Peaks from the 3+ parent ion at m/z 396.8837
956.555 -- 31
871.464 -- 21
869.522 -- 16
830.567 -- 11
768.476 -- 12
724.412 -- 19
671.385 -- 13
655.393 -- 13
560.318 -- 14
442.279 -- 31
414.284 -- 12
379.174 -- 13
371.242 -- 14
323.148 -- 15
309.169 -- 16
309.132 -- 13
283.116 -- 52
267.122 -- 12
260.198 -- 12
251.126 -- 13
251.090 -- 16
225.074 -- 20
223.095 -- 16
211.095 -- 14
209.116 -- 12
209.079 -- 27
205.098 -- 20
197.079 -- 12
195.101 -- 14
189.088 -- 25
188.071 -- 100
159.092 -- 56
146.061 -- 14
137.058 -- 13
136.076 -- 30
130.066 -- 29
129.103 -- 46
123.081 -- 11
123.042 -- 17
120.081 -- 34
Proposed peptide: SEARVKAELW
Estimated confidence: 90%
PTMs: none
Chemical formula: C53H85N15O16
Monoisotopic mass: 1187.6299 Da
Mass error: -0.5 ppm
Bonds covered: 3 of 9
Protein: Transcription factor IIIB 90 kDa subunit (BRF1, Q92994)
Protein's organism: Homo sapiens
Neutral mass: 1187.629 Da
Peaks accounted for: y1 +W at 205.098, b6 at 671.385, b8 +AE at 871.464, b7-H2O at 724.412, a2 at 189.088, W immonium at 159.092

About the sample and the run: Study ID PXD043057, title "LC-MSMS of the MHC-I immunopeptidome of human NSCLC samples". Species of origin: Homo sapiens. Recorded for this sample: material: lung tumor tissue; clinical group: non-small cell lung carcinoma; extract: MHC class I immunoprecipitation (W6/32), eluted peptides. Undigested sample; no protease applied. Spectra from orbitrap.